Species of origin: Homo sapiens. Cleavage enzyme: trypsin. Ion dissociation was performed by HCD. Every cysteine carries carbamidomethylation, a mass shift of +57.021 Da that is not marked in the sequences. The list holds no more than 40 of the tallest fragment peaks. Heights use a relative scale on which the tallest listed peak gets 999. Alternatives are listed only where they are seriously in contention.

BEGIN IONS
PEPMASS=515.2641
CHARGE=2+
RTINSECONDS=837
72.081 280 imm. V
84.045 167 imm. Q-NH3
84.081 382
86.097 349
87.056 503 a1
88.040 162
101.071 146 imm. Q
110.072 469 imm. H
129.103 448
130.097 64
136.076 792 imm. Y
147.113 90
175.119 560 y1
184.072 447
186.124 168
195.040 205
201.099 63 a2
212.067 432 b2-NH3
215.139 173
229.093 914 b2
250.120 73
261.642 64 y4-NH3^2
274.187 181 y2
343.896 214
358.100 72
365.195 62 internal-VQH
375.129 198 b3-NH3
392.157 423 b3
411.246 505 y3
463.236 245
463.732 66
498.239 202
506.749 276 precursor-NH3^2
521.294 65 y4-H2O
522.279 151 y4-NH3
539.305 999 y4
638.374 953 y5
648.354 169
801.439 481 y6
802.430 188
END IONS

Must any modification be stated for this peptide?
Modifications to report: none.

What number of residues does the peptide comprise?
Number of residues: 8.

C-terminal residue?
Arginine, symbol R.

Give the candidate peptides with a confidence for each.
NNYVQHVR [high]

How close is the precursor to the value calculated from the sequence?
m/z calculated: 515.2649. Resulting error: -1.5 ppm.

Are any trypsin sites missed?
No, none.

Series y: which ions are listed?
y1, y2, y3, y4, y5 and y6.

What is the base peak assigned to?
The annotation at m/z 539.305 is y4, which stands for the last 4 residues (QHVR), charge 1+.